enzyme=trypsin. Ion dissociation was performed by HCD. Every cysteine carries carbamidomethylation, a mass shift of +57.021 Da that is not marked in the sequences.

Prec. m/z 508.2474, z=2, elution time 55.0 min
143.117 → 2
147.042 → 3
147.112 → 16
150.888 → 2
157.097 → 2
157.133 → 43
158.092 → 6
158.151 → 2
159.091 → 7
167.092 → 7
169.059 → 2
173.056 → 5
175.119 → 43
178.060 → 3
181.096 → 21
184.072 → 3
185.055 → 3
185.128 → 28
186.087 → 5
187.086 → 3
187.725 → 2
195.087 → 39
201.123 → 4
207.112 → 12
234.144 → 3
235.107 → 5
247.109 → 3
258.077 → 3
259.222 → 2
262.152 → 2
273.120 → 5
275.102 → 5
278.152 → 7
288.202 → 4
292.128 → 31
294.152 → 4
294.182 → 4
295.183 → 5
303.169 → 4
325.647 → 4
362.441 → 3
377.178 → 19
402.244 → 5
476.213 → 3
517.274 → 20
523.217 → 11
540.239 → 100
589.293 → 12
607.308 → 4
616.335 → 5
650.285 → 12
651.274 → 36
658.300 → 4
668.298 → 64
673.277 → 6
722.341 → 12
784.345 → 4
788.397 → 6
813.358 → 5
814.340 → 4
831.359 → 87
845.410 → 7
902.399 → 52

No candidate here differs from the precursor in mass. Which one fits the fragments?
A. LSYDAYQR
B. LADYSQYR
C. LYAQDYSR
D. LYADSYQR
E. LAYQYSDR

Answer: E

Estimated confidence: 99%
Peak annotations:
y1: 175.119
y3: 377.178
y4: 540.239
y5: 668.298
y6: 831.359
y7: 902.399
b2: 185.128
y1-NH3: 158.092
y2-NH3: 273.120
y4-NH3: 523.217
y5-H2O: 650.285
y5-NH3: 651.274
y5-H2O 2+: 325.647
y6-H2O: 813.358
y6-NH3: 814.340
a2: 157.133
internal AY-CO: 207.112
internal AY: 235.107
internal YQ: 292.128